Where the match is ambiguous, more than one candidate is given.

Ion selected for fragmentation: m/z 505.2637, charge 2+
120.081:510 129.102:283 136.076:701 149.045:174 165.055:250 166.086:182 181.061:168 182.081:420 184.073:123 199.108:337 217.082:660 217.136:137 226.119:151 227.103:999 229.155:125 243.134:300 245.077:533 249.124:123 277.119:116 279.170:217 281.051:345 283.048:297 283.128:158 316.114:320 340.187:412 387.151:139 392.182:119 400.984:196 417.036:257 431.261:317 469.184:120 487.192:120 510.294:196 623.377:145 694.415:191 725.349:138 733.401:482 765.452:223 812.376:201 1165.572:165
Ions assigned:
y1	182.081
y4	510.294
y5	623.377
y6	694.415
y7	765.452
b2	245.077
b3	316.114
b4	387.151
a2	217.082
Imm-Y	136.076
Proposed sequence: DEAAISKLY
How sure: 99%
Alternative assignments: n/a
Elemental formula: C45H72N10O16; Calculated monoisotopic mass: 1008.5128 Da; Backbone bonds with an ion: 5 of 8; Taxon: Homo sapiens; Measured neutral mass: 1008.513 Da; Residues whose order the peaks leave open: D1-E2, S6-L8

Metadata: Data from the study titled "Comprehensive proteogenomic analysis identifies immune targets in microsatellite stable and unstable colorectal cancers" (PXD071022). Origin (species): Homo sapiens. Experimental condition: material: primary tumor tissue (sigmoid colon); clinical group: colon adenocarcinoma; extract: HLA class I peptides (W6/32 immunoprecipitation). Which protease was used? None; the peptides were measured undigested. The mass spectrometer was Orbitrap Ascend.